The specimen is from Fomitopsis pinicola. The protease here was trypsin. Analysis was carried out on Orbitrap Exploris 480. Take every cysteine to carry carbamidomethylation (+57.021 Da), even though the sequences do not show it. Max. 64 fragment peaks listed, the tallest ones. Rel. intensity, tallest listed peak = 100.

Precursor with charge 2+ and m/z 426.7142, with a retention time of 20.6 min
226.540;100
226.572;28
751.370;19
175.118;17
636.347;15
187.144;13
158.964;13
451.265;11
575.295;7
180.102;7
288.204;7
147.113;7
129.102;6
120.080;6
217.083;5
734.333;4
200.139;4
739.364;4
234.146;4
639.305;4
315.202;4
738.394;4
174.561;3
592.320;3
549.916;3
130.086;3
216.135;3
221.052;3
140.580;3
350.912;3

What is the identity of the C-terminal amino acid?
Arginine [R].

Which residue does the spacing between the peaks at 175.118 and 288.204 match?
The match is leucine or isoleucine (L/I): gap 113.086, residue mass 113.084.

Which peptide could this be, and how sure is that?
{"TDSFNLR": "probable"}

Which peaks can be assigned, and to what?
y1 = 175.118, y2 = 288.204, y5 = 636.347, y6 = 751.370, b2 = 217.083, y6-NH3 = 734.333, Imm-F = 120.080

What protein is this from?
CBM21 domain-containing protein (FOMPIDRAFT_68151, S8DZI1, Fomitopsis schrenkii), residues 387 to 393.

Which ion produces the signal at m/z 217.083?
You are looking at b2 at m/z 217.083, which corresponds to the first 2 residues (TD), charge 1+.